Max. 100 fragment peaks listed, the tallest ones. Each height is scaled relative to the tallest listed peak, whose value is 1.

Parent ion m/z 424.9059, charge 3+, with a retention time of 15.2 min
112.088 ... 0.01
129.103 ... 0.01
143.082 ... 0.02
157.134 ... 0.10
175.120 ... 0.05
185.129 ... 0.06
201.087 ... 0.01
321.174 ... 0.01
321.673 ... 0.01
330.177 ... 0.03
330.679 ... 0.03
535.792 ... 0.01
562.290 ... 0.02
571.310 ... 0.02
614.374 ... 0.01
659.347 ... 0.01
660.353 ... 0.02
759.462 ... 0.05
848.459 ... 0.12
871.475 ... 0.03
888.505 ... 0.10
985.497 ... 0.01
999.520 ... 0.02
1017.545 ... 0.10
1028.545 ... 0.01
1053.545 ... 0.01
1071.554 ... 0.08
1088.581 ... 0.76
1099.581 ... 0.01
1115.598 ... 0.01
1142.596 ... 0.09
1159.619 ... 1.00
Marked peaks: 112.09: immonium R-NH3, 143.08: internal AA, 157.13: a2, 175.12: y1, 185.13: b2, 201.09: internal AE, 535.79: y9-H2O(2+), 571.31: y10-H2O(2+), 614.37: y5-NH3, 759.46: y6, 871.48: y7-NH3, 888.51: y7, 1017.55: y8, 1071.55: y9-NH3, 1088.58: y9, 1142.60: y10-NH3, 1159.62: y10
Putative peptide: IAAEEQTAKRR
Posterior probability: 0.99
Formula: C52H93N19O18 | Matched intensity: 88% | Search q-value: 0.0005 | Protein match: PRKR-interacting protein 1 (PRKRIP1, Q9H875) | Neutral mass: 1271.696 Da

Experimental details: The sample analysed here came from Homo sapiens. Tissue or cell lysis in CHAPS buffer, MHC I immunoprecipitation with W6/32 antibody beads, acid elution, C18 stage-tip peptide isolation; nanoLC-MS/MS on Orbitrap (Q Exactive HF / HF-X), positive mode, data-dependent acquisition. A protease was not used on the sample before the peptides were measured.